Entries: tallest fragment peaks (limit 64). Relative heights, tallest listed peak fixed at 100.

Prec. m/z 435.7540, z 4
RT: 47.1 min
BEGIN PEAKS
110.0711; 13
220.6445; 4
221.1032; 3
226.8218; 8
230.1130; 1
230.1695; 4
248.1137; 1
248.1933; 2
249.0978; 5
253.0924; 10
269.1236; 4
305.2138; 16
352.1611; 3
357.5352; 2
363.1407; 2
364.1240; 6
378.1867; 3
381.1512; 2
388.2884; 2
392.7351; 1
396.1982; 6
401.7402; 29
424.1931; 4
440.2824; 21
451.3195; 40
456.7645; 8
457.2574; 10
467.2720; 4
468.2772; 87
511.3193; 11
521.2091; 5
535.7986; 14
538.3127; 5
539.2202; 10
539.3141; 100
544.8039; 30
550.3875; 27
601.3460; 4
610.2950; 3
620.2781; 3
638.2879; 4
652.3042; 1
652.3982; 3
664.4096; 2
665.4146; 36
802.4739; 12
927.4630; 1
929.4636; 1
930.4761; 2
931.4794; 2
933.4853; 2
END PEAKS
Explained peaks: 451.3195 = y1 +K(+304.21); 550.3875 = y2 +V; 665.4146 = y3 +D; 802.4739 = y4 +H; 401.7402 = y4++; 544.8039 = y7++ +GTQ; 601.3460 = y8++ +I; 468.2772 = b1 +(+304.21)-Y; 539.3141 = b2 +A; 652.3982 = b3 +I; 392.7351 = y4-H2O++; 456.7645 = y5-H2O++; 457.2574 = y5-NH3++; 535.7986 = y7-H2O++; 440.2824 = a1; 511.3193 = a2; 230.1130 = int TQ; 253.0924 = int HD; 352.1611 = int HDV; 381.1512 = int QHD; 424.1931 = int GTQH; 110.0711 = imm H; 305.2138 = tag ion
Ranking: {"(+304.21)-YAIGTQHDVK(+304.21)": "99%"}
Mass error: +0.3 ppm
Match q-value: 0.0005
Order not shown by the fragments: G4-Q6

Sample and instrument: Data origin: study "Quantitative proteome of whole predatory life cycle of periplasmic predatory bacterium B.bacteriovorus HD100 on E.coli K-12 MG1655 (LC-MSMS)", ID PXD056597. Origin (species): Bdellovibrio bacteriovorus HD100. The sample: strain: HD100 and K-12 MG1655; material: cell pellet; genotype: wild type; medium: Ca/HEPES buffer. The digest was prepared with trypsin. Source instrument: Orbitrap Fusion Lumos.